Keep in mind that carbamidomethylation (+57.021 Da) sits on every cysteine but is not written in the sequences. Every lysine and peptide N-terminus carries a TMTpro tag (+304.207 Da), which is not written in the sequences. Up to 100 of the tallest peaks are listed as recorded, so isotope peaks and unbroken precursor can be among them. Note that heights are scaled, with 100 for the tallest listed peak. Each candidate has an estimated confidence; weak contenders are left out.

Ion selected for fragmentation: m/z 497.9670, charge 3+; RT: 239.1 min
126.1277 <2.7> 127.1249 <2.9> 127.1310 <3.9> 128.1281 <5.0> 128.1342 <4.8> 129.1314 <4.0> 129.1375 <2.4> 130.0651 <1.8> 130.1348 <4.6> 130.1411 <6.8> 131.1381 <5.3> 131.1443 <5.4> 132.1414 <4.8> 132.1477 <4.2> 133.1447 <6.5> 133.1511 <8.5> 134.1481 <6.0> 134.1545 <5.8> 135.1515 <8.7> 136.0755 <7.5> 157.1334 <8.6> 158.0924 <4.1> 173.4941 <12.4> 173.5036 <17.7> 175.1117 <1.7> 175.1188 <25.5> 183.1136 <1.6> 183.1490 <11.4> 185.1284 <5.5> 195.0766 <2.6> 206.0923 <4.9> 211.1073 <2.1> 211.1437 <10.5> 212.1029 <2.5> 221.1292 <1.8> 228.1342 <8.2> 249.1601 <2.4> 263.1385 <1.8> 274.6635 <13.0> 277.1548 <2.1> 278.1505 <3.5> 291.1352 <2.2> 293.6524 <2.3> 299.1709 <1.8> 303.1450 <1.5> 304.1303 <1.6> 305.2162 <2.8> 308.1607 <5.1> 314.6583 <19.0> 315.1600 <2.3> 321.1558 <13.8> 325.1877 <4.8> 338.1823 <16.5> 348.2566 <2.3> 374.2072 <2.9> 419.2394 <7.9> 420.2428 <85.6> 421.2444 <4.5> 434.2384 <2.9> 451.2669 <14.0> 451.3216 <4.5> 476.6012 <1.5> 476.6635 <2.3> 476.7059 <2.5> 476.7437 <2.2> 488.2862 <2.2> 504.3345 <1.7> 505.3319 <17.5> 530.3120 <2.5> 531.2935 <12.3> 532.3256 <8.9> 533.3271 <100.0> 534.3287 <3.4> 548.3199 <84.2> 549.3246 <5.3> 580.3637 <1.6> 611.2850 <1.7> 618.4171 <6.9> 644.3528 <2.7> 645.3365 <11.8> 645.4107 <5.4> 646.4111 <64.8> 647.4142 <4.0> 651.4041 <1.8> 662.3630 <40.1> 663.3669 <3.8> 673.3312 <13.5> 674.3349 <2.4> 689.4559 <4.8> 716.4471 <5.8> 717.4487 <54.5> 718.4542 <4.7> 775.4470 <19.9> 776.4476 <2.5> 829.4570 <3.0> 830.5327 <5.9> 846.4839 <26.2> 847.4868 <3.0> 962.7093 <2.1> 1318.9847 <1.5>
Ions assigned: 126.1277 is tag reporter | 127.1249 is tag reporter | 127.1310 is tag reporter | 128.1281 is tag reporter | 128.1342 is tag reporter | 129.1314 is tag reporter | 129.1375 is tag reporter | 130.1348 is tag reporter | 130.1411 is tag reporter | 131.1381 is tag reporter | 131.1443 is tag reporter | 132.1414 is tag reporter | 132.1477 is tag reporter | 133.1447 is tag reporter | 133.1511 is tag reporter | 134.1481 is tag reporter | 134.1545 is tag reporter | 135.1515 is tag reporter | 136.0755 is Imm-Y | 157.1334 is int IA-CO | 158.0924 is y1-NH3 | 175.1188 is y1 | 183.1490 is int PL-CO | 185.1284 is int IA | 211.1437 is int PL | 212.1029 is int NP | 228.1342 is int LN | 249.1601 is int LY-CO | 274.6635 is y4²⁺ | 277.1548 is int LY | 299.1709 is int ALN | 305.2162 is whole tag | 321.1558 is y2-NH3 | 325.1877 is int LNP | 338.1823 is y2 | 374.2072 is int PLY | 420.2428 is b1 | 421.2444 is b1 M+1 | 434.2384 is y3-NH3 | 451.2669 is y3 | 505.3319 is a2 | 530.3120 is y4-H2O | 531.2935 is y4-NH3 | 533.3271 is b2 | 534.3287 is b2 M+1 | 548.3199 is y4 | 549.3246 is y4 M+1 | 618.4171 is a3 | 645.3365 is y5-NH3 | 646.4111 is b3 | 647.4142 is b3 M+1 | 662.3630 is y5 | 663.3669 is y5 M+1 | 689.4559 is a4 | 717.4487 is b4 | 718.4542 is b4 M+1 | 775.4470 is y6 | 776.4476 is y6 M+1 | 829.4570 is y7-NH3 | 830.5327 is b5 | 846.4839 is y7 | 847.4868 is y7 M+1
Top candidate: DIIALNPLYR
Probability: 99%
Not ruled out: n/a
PTMs: only the fixed ones | Elemental formula: C63[13C]7H115N15[15N]2O18 | Precursor error: +0.7 ppm | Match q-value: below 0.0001 | Source protein: Lon protease homolog, mitochondrial (Lonp1, Q8CGK3) | Protein positions: 291-300 | Taxon: Mus musculus

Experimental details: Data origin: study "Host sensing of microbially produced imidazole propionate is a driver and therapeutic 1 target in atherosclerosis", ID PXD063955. Sample source (organism): Mus musculus. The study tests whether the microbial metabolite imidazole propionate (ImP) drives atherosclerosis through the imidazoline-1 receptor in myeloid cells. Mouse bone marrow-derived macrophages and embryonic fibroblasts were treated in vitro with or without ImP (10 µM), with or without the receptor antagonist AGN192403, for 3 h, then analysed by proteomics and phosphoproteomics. The sample was digested using trypsin. Instrument = Orbitrap Fusion; fragmentation = HCD.